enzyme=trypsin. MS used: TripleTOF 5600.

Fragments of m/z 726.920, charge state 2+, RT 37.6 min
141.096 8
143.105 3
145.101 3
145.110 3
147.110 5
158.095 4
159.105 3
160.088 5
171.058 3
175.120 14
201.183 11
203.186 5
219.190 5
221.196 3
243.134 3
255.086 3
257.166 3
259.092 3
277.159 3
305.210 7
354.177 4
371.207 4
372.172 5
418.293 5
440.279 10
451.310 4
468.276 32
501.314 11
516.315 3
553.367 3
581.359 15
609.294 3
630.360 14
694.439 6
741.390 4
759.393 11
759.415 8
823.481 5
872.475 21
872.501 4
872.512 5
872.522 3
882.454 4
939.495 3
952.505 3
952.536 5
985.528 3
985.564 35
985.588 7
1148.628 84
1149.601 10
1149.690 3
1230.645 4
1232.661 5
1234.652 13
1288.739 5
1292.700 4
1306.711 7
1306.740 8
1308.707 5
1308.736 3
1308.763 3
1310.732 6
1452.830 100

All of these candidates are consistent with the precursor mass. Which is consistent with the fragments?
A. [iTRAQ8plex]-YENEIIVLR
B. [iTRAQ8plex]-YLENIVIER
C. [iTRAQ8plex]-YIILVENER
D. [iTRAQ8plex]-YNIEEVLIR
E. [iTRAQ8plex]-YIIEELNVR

[iTRAQ8plex]-YIIEELNVR, listed as E. The counts of b and y ions that match are 3 for A, 7 for B, 8 for C, 3 for D and 11 for E.

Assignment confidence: 0.99
Interpreted peaks:
* 1452.830 = prec
* 985.564 = y8
* 468.276 = b1
* 872.475 = y7
* 581.359 = b2
* 175.120 = y1
* 630.360 = y5
* 759.393 = y6
* 501.314 = y4
* 440.279 = a1
* 305.210 = cleaved tag
* 694.439 = b3
* 952.536 = b5
* 823.481 = b4
* 371.207 = y3-NH3
* 158.095 = y1-NH3
* 741.390 = y6-H2O
* 553.367 = a2